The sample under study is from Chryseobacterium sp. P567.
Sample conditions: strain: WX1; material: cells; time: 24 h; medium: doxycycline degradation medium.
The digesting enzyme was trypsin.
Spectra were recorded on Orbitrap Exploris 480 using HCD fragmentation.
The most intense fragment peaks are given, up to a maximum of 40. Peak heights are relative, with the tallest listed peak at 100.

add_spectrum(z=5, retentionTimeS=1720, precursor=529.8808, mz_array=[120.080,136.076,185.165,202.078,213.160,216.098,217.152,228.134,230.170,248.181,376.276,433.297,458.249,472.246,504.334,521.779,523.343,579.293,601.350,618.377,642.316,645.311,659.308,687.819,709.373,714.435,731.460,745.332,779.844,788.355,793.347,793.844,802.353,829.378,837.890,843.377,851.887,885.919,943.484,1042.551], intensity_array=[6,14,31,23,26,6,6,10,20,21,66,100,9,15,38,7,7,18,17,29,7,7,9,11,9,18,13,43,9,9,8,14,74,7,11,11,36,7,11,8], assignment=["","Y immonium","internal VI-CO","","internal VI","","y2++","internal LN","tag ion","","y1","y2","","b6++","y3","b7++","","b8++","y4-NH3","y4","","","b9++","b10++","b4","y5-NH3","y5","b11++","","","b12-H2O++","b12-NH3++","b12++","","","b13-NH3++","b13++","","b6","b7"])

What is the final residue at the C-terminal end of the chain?
K (lysine).

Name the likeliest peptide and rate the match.
1) [TMT6plex]-TNYTPHVDC[Carbamidomethyl]GDNVIVLNAGK[TMT6plex] - confident, 99%